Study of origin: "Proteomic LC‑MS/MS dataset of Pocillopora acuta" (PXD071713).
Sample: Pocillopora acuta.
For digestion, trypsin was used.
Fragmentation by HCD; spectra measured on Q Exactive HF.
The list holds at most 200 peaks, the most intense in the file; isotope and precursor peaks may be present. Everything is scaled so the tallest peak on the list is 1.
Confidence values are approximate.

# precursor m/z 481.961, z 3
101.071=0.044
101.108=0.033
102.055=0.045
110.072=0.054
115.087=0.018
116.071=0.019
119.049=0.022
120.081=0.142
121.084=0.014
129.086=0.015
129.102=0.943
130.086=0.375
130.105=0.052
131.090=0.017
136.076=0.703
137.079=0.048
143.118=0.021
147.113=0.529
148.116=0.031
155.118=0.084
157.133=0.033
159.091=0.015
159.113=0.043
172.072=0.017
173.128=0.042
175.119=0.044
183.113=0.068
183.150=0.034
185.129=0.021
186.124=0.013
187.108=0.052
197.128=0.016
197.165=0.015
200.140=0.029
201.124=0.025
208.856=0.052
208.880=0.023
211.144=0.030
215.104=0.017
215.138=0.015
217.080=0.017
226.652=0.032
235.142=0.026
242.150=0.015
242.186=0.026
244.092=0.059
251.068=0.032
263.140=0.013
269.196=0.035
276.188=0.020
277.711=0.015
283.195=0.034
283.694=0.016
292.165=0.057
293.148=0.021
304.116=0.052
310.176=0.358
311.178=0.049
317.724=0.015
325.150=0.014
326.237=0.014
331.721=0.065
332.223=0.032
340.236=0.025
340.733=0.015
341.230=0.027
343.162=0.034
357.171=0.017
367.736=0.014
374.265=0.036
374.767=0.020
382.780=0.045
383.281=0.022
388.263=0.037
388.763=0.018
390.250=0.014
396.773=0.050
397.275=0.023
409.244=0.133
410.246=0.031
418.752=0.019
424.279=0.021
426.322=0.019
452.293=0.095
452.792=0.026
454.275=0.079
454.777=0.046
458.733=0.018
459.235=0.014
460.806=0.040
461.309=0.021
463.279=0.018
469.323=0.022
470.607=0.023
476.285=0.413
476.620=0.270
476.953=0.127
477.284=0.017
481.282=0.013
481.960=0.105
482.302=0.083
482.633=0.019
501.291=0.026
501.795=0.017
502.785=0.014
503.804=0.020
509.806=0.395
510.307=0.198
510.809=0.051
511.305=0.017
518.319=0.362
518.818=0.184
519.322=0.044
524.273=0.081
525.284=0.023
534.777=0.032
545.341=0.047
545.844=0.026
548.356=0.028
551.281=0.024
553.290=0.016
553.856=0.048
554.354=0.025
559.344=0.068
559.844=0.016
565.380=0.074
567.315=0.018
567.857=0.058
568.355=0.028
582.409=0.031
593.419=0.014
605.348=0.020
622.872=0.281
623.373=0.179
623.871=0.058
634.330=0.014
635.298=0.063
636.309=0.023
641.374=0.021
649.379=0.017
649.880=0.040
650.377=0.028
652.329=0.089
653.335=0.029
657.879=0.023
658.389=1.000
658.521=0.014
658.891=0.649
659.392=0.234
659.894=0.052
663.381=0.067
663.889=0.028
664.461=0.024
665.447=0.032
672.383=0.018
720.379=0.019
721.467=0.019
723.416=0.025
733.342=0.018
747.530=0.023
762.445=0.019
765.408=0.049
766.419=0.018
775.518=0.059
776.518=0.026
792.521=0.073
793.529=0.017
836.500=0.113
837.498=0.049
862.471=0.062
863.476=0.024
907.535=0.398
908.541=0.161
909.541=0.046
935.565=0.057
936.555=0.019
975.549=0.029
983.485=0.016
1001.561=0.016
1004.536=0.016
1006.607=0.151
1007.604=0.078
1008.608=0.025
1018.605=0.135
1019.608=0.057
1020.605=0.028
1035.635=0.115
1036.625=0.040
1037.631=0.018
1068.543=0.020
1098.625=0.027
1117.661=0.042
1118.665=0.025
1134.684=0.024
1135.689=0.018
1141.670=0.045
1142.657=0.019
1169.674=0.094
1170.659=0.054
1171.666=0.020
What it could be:
1. KALRLPLQDVYK	0.99
Chemical formula: C67H114N18O17; Calculated monoisotopic mass: 1442.8609 Da; Bond coverage: 10 of 11; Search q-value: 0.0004; Stretches of unproven order: L3-R4
Assignments:
y11(2+): 658.389
y1-H2O: 129.102
imm Y: 136.076
y11(2+) 13C: 658.891
y1: 147.113
precursor-NH3(3+): 476.285
b9-NH3(2+): 509.806
y1-NH3: 130.086
b9(2+): 518.319
y2: 310.176
y10(2+): 622.872
precursor-NH3(3+) 13C: 476.620
y11(2+) 13C2: 659.392
b9-NH3(2+) 13C: 510.307
b9(2+) 13C: 518.818
y10(2+) 13C: 623.373
b9-NH3: 1018.605
y3: 409.244
precursor-NH3(3+) 13C2: 476.953
b9: 1035.635
precursor(3+): 481.960
b4-NH3: 452.293
y5: 652.329
y4: 524.273
b5-NH3: 565.380
b10-NH3(2+): 559.344
b2-NH3: 183.113
b6-NH3(2+): 331.721
y5-NH3: 635.298
y7: 862.471
internal-QD: 244.092
b7-NH3: 775.518
b10(2+): 567.857
y10(2+) 13C2: 623.871
y2-H2O: 292.165
b9-NH3 13C: 1019.608
y1-H2O 13C: 130.105
y11(2+) 13C3: 659.894
internal-DV-CO: 187.108
b9-NH3(2+) 13C2: 510.809
b7(2+): 396.773
y6: 765.408
y2 13C: 311.178
imm Y 13C: 137.079
b9(2+) 13C2: 519.322
imm Q: 101.071
b10-NH3: 1117.661
b8(2+): 460.806
y11-NH3(2+): 649.880
b7-NH3(2+): 388.263
b5-NH3(2+): 283.195
internal-LP-CO: 183.150
internal-QDV: 343.162
a1: 101.108
internal-AL-CO: 157.133
b6-NH3(2+) 13C: 332.223
b4-NH3(2+): 226.652
b5: 582.409
y3 13C: 410.246
y1 13C: 148.116
internal-LP: 211.144
y5 13C: 653.335
y8: 975.549
b2: 200.140
b10(2+) 13C: 568.355
y11-NH3(2+) 13C: 650.377
b9-NH3 13C2: 1020.605
internal-ALR: 341.230
b7-NH3 13C: 776.518
internal-VY-CO: 235.142
b10-NH3 13C: 1118.665
b6(2+): 340.236
y7 13C: 863.476
b7(2+) 13C: 397.275
b4: 469.323
internal-AL: 185.129
y2-NH3: 293.148
b8(2+) 13C: 461.309
b7-NH3(2+) 13C: 388.763
precursor-NH3(3+) 13C3: 477.284
y1-NH3 13C: 131.090
internal-DV: 215.104
b11(2+): 649.379
b5-NH3(2+) 13C: 283.694
b10-NH3(2+) 13C: 559.844
internal-LQ: 242.150
internal-VY: 263.140